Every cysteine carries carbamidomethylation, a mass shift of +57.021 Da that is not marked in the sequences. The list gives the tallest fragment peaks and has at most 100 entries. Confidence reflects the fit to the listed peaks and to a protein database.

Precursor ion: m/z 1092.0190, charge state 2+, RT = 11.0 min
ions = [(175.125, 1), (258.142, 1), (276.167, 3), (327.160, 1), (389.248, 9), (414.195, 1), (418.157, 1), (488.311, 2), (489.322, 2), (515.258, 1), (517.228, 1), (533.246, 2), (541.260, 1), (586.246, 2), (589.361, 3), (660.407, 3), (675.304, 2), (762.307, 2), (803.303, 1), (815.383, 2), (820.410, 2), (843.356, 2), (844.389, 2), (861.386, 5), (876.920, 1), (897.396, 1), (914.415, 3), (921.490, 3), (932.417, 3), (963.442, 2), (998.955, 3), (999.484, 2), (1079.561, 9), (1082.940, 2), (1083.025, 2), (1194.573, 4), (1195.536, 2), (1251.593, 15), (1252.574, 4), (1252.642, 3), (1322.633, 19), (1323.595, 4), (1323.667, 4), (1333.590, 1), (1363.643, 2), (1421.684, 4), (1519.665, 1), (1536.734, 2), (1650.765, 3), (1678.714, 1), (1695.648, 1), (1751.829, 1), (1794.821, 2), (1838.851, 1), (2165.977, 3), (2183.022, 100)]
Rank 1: SVASSTNDVAGDGTTCATVLTR
Confidence in the match: confident
Runners-up: none close
PTMs: only the fixed ones
Error: +2.9 ppm
Backbone bonds with an ion: 17 of 21
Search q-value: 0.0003
Ion assignments: b3+ = 258.142; y2+ = 276.167; b4-H2O+ = 327.160; y3+ = 389.248; b5-H2O+ = 414.195; int STND = 418.157; y4+ = 488.311; b6+ = 533.246; y5+ = 589.361; y6+ = 660.407; b9+ = 861.386; b10-H2O+ = 914.415; y8+ = 921.490; b10+ = 932.417; y19++ = 963.442; y20++ = 998.955; y10+ = 1079.561; prec-H2O++ = 1083.025; y11+ = 1194.573; y12+ = 1251.593; y13+ = 1322.633; y14+ = 1421.684; y15+ = 1536.734; y16+ = 1650.765; b18-NH3+ = 1678.714; y17+ = 1751.829; y18+ = 1838.851; prec+ = 2183.022

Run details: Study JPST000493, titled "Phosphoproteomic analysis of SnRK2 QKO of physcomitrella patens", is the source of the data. Phosphopeptide analysis by LC-MS/MS on a TripleTOF 5600; identification with Mascot and label-free quantification with Skyline. Proteins were proteolysed with trypsin. Mass spectrometer: TripleTOF 5600.